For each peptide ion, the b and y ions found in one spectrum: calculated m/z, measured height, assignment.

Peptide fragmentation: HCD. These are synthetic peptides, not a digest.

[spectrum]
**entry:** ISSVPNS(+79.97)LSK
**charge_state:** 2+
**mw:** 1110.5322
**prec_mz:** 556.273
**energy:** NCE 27
#Product m/z	INTENSITY	assignment
147.113	11	y1
201.123	38	b2
288.155	9	b3
363.165	6	y6++
387.224	4	b4
499.731	7	y9++
725.323	100	y6
824.391	7	y7
911.423	46	y8
998.455	32	y9

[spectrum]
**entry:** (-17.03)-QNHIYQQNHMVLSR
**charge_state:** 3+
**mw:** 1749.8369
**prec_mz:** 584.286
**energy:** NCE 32
#Product m/z	INTENSITY	assignment
175.119	20	y1
226.082	4	b2
262.151	10	y2
363.141	100	b3
371.705	24	y6++
375.235	28	y3
428.727	7	y7++
474.303	62	y4
476.225	40	b4
492.756	4	y8++
556.785	9	y9++
573.757	24	b9++
605.344	80	y5
638.317	80	y10++
639.289	33	b5
688.812	5	b11++
694.859	45	y11++
742.403	26	y6
763.388	4	y12++
767.347	21	b6
856.446	22	y7
895.406	10	b7
984.504	12	y8
1009.449	14	b8

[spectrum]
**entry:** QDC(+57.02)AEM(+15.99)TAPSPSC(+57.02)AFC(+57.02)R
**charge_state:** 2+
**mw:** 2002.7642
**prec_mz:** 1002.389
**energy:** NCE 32
#Product m/z	INTENSITY	assignment
175.119	2	y1
244.093	2	b2
335.150	2	y2
404.123	6	b3
475.161	2	b4
482.218	2	y3
553.255	2	y4
604.203	1	b5
713.286	2	y5
897.371	21	y7
984.403	6	y8
1081.455	100	y9
1152.492	24	y10
1253.540	18	y11
1400.576	5	y12
1529.618	2	y13

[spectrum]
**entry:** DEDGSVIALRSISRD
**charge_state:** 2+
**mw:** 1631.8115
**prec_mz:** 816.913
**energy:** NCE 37
#Product m/z	INTENSITY	assignment
245.077	15	b2
290.146	2	y2
360.104	9	b3
377.178	4	y3
417.125	7	b4
423.743	1	y7++
459.262	3	y8++
490.262	3	y4
504.157	10	b5
515.804	4	y9++
565.338	3	y10++
577.294	12	y5
603.226	3	b6
608.854	3	y11++
637.365	100	y12++
694.878	17	y13++
750.394	17	b14++
759.400	87	y14++
917.516	1	y8
1030.600	1	y9
1056.532	2	b10
1343.680	1	b13

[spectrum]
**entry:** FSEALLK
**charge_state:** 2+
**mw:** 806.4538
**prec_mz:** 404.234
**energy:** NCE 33
#Product m/z	INTENSITY	assignment
147.113	28	y1
235.108	14	b2
260.197	51	y2
364.150	3	b3
373.281	18	y3
435.187	4	b4
444.318	31	y4
573.361	36	y5
660.393	100	y6